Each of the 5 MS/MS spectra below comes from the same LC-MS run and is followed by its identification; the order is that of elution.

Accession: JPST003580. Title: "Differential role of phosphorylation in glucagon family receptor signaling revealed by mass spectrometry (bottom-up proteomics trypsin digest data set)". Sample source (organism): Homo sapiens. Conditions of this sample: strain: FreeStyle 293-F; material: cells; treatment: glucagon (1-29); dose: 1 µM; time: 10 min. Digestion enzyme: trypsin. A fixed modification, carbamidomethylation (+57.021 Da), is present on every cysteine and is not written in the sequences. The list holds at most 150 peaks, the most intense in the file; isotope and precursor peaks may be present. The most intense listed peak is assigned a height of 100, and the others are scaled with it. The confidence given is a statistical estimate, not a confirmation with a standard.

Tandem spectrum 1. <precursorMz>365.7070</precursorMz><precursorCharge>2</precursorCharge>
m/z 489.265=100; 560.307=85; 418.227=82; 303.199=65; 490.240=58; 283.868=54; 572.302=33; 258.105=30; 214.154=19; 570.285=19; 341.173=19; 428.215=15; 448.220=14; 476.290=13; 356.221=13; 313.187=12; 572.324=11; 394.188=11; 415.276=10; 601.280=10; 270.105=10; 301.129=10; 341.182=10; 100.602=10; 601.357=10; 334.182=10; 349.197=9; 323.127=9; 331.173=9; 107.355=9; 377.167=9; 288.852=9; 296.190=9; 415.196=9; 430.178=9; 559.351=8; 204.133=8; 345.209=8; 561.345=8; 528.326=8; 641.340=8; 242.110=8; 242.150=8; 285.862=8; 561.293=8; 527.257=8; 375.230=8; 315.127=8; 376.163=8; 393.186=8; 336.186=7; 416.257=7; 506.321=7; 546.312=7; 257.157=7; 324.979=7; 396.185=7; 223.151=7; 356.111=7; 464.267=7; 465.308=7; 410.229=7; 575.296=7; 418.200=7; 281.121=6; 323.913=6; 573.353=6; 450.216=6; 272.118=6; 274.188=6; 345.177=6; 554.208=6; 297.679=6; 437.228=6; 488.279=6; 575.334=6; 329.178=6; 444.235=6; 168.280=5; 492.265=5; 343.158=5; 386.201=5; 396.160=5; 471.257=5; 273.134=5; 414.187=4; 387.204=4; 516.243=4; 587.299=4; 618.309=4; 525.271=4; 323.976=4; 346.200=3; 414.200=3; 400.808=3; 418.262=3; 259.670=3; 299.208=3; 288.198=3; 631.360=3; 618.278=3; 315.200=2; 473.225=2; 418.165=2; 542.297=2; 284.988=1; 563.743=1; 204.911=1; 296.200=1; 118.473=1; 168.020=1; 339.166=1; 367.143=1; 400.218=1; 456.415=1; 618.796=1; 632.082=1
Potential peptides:
#1 EQGLVGK, 90%
Error: -3.6 ppm; Observed mass: 729.399 Da
Peak labels:
* 204.133 = y2
* 258.105 = b2
* 303.199 = y3
* 315.127 = b3
* 400.218 = a4
* 428.215 = b4
* 601.357 = y6

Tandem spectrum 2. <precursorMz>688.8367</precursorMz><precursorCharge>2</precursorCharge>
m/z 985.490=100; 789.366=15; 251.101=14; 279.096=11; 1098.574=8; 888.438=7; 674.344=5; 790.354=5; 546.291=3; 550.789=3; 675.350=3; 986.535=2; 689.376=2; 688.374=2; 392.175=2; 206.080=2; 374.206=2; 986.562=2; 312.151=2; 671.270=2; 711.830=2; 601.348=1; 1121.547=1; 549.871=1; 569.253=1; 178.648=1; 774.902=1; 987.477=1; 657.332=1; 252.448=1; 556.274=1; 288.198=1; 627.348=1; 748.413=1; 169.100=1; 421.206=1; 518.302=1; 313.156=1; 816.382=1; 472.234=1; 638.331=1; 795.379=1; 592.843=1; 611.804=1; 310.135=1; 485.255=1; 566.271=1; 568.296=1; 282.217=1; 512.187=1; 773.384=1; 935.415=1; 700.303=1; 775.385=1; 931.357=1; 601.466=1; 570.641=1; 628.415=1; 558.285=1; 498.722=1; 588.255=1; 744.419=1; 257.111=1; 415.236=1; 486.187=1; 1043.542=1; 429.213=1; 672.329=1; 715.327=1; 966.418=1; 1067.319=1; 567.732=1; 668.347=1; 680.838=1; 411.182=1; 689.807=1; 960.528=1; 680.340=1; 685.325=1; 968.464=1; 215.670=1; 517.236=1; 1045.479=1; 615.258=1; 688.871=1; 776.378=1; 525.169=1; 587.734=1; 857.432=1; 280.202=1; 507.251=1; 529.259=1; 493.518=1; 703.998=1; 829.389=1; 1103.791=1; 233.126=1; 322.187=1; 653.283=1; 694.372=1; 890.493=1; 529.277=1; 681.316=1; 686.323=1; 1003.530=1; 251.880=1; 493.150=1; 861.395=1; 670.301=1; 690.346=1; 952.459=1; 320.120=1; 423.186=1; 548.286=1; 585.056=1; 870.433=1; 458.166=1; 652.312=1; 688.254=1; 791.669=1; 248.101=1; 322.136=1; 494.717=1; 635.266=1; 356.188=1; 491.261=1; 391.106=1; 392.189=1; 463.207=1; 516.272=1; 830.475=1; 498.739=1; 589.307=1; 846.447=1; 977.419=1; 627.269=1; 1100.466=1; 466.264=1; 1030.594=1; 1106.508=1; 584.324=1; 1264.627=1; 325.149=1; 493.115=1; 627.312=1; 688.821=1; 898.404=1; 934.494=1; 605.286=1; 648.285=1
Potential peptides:
#1 DYIPVDQEELR, 99%
Error: -2.3 ppm; Protein: Cytoplasmic dynein 1 heavy chain 1 (DYNC1H1, Q14204); Observed mass: 1375.659 Da
Peak labels:
* 251.101 = a2
* 279.096 = b2
* 288.198 = y2
* 374.206 = internal YIP
* 529.259 = y4-NH3
* 546.291 = y4
* 569.253 = internal PVDQE
* 674.344 = y5
* 675.350 = y5 iso1
* 789.366 = y6
* 870.433 = y7-H2O
* 888.438 = y7
* 968.464 = y8-NH3
* 985.490 = y8
* 1098.574 = y9

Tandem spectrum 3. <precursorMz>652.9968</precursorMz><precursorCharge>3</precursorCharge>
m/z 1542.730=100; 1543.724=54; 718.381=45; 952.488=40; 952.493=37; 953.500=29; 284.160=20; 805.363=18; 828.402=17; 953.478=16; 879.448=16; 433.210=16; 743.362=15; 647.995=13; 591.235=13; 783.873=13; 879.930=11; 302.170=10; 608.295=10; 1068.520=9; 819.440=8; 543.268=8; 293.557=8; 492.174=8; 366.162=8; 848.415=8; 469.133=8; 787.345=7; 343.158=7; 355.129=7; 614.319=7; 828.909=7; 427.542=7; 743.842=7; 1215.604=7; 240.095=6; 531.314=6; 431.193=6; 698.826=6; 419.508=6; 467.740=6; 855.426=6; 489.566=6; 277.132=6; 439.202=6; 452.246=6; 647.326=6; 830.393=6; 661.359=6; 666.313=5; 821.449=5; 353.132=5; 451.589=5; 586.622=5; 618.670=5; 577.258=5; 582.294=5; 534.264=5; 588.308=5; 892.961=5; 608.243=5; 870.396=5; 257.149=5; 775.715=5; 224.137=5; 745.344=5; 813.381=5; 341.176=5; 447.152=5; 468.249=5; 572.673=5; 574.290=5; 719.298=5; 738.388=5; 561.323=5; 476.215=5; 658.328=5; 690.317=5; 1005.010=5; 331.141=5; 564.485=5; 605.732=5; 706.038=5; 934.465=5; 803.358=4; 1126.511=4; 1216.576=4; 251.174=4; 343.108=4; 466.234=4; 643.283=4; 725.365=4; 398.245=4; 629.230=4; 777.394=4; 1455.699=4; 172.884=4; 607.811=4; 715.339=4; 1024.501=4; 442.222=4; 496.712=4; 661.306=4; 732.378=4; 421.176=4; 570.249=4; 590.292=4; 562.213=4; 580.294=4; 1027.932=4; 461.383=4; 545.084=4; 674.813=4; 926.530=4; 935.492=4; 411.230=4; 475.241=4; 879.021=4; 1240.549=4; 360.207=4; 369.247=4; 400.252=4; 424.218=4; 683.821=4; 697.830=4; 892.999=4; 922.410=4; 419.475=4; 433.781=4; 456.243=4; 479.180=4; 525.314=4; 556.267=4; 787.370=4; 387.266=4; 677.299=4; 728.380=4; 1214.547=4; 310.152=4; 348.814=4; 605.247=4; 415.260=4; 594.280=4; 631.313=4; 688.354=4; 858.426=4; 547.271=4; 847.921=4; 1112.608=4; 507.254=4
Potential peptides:
#1 TVTLGGDVFDPHGTLSGGAR, 90%
Error: -0.8 ppm; Protein: Structural maintenance of chromosomes protein 2 (SMC2, O95347); Observed mass: 1955.969 Da
Peak labels:
* 284.160 = b3-H2O
* 302.170 = b3
* 343.158 = internal LGGD
* 415.260 = b4
* 467.740 = y10-H2O++
* 534.264 = y11++
* 647.326 = precursor-NH3+++
* 661.359 = y7
* 718.381 = y8
* 743.362 = y15++
* 828.402 = y17++
* 828.909 = y17++ iso1
* 855.426 = y9
* 934.465 = y10-H2O
* 952.493 = y10
* 953.500 = y10 iso1
* 1542.730 = y16
* 1543.724 = y16 iso1

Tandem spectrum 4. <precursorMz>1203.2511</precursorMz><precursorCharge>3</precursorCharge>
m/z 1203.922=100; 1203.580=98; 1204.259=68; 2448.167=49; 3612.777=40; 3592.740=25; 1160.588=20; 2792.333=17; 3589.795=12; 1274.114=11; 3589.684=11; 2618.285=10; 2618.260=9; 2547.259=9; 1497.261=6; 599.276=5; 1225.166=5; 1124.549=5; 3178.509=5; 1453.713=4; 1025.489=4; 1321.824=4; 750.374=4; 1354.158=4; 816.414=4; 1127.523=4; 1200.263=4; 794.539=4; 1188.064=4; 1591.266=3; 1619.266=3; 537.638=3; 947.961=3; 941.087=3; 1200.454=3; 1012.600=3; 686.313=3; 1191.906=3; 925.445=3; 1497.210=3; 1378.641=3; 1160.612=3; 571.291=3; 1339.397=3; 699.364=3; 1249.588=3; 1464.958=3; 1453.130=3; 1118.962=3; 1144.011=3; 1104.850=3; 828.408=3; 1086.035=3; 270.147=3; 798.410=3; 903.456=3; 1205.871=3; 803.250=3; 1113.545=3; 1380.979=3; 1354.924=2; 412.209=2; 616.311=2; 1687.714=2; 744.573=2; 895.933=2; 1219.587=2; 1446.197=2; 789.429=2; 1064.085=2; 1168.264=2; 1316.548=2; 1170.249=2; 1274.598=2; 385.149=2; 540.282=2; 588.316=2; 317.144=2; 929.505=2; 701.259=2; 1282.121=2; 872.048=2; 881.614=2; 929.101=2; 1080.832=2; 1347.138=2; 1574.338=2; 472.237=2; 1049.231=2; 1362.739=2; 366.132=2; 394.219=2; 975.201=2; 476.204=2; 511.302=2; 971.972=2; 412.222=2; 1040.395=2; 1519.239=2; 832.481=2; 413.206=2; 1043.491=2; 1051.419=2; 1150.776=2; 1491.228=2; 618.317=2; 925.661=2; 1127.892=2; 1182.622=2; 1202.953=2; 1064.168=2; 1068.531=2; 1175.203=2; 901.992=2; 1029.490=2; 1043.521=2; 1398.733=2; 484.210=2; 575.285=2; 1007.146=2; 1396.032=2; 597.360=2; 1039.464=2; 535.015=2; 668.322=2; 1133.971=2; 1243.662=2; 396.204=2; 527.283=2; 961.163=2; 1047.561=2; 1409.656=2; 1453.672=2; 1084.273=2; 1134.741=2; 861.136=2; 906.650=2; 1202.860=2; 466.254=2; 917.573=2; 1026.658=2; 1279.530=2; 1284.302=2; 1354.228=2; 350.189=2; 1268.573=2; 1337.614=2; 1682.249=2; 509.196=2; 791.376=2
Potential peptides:
#1 QTSLWSLSSAVPSQSSIHSFDSDLESLCNALLK, 90%
Error: -5.5 ppm; Protein: Nuclear pore complex protein Nup214 (NUP214, P35658); Observed mass: 3606.731 Da
Peak labels:
* 317.144 = b3
* 412.222 = b4-H2O
* 413.206 = b4-NH3
* 588.316 = a5
* 599.276 = b5-NH3
* 616.311 = b5
* 686.313 = b6-NH3
* 798.410 = b7-H2O
* 816.414 = b7
* 903.456 = b8
* 1043.521 = b10-H2O
* 1047.561 = y9
* 1068.531 = y19++
* 1160.588 = b11
* 1160.612 = y10
* 1274.114 = y23++
* 2448.167 = b23
* 2547.259 = y23
* 2618.285 = y24
* 2792.333 = y26
* 3178.509 = y29

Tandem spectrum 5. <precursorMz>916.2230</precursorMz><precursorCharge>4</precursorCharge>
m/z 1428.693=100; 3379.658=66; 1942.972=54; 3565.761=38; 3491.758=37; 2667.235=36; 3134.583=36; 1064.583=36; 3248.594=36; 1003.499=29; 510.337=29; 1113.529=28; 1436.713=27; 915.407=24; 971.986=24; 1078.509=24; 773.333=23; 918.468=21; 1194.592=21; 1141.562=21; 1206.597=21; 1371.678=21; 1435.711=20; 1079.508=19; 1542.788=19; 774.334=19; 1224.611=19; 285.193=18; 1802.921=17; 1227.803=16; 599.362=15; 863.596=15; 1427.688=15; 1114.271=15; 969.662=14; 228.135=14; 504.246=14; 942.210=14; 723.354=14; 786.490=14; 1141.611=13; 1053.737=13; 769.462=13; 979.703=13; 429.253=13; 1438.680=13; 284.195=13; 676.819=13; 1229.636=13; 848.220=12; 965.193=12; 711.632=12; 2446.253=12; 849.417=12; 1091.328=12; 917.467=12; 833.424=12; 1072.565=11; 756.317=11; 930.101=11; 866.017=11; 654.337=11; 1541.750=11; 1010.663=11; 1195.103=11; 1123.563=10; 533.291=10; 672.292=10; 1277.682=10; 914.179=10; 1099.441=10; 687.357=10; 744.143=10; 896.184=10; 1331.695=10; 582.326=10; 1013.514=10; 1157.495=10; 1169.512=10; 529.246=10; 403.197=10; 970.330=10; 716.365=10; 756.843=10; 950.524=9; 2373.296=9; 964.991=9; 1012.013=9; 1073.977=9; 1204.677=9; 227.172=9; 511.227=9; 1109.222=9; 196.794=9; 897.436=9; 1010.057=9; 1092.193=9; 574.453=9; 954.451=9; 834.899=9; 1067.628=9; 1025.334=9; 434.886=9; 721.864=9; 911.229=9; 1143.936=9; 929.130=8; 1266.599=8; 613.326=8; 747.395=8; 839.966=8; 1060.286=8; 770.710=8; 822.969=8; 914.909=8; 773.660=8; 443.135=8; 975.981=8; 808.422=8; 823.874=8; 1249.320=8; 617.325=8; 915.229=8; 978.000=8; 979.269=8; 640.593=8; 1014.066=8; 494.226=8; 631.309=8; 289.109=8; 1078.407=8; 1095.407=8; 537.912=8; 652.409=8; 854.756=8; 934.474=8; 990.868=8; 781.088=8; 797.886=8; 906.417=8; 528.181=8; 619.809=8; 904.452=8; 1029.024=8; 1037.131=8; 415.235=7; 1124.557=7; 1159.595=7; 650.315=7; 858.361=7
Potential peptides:
#1 VALMLQLLIHEDDDISSNIIGFCYDYLHILK, 90%
Error: +1.6 ppm; Protein: Exportin-T (XPOT, O43592); Observed mass: 3660.863 Da
Peak labels:
* 284.195 = b3
* 415.235 = b4
* 429.253 = internal ALML
* 510.337 = y4
* 769.462 = b7
* 786.490 = y6
* 971.986 = y16++
* 1064.583 = y8
* 1206.597 = y9-H2O
* 1224.611 = y9
* 1371.678 = y10
* 1428.693 = y11
* 1438.680 = b25++
* 1541.750 = y12
* 1942.972 = y16
* 2667.235 = y22
* 3134.583 = y26
* 3491.758 = y29